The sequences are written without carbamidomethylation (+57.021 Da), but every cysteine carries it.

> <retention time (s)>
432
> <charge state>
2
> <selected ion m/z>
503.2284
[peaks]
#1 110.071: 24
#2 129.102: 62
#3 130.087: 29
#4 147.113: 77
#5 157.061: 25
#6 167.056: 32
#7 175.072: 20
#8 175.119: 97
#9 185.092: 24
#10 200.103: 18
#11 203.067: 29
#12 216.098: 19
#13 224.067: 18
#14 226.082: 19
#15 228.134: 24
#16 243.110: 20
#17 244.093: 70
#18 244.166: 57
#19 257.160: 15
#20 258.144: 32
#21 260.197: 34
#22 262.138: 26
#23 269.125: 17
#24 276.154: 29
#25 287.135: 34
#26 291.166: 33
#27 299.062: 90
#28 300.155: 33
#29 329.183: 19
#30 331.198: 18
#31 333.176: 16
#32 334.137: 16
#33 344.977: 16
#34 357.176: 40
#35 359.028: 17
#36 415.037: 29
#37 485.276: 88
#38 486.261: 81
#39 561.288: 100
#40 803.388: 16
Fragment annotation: 129.10 y1-18, 130.09 y1-17, 147.11 y1, 175.07 a2, 203.07 b2, 258.14 y2-18, 276.15 y2, 561.29 y5, 803.39 y7
Proposed peptide: SDNQPSTEK
Match confidence: almost certain
Mods: none | Calculated monoisotopic mass: 1004.4411 Da | Error: +1.2 ppm | Intensity explained: 27% | Bonds covered: 4 of 8 | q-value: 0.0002 | Source protein: Nesprin-2 (SYNE2, Q8WXH0) | Location: 1073-1081 | Species: Homo sapiens

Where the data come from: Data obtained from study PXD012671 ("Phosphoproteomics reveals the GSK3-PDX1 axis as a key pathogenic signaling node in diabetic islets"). Species in the dataset: Homo sapiens and Mus musculus. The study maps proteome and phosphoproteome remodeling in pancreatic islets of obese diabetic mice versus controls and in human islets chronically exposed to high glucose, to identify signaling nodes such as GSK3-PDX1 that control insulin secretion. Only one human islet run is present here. Sample conditions: material: pancreatic islets. Enzyme used for proteolysis: trypsin. Measured on Q Exactive (HCD).